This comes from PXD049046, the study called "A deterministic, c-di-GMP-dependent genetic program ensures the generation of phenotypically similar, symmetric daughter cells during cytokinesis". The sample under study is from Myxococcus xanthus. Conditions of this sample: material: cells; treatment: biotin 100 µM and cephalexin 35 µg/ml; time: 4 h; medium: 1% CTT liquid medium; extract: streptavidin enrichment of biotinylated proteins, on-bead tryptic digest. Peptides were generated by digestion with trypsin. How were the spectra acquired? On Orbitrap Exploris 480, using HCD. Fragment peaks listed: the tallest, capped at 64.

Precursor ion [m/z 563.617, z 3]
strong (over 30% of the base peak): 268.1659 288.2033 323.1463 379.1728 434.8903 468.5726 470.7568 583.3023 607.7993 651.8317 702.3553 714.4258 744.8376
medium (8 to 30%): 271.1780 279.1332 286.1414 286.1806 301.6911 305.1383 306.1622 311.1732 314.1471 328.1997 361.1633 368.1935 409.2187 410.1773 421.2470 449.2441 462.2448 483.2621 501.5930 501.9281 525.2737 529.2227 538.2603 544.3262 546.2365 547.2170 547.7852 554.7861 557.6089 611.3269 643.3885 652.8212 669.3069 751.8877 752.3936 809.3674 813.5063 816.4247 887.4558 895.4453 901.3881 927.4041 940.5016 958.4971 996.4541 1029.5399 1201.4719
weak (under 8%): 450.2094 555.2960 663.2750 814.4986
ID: DAVTHAEAYEGTLRR
Estimated confidence: 0.99
Elemental formula: C71H113N23O25; Monoisotopic mass: 1687.8278 Da; Intensity explained: 28%; Backbone bonds with an ion: 8 of 14; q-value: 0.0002; Order taken from the database: A8-E10, G11-R15
Annotated peaks: 286.1414 -> b3 | 301.6911 -> y5++ | 409.2187 -> internal-AVTH | 468.5726 -> y12+++ | 483.2621 -> y8++ | 501.5930 -> y13+++ | 501.9281 -> y13+++ isotope | 525.2737 -> y14+++ | 547.7852 -> y9++ | 557.6089 -> precursor-H2O+++ | 583.3023 -> y10++ | 651.8317 -> y11++ | 702.3553 -> y12++ | 751.8877 -> y13++ | 752.3936 -> y13++ isotope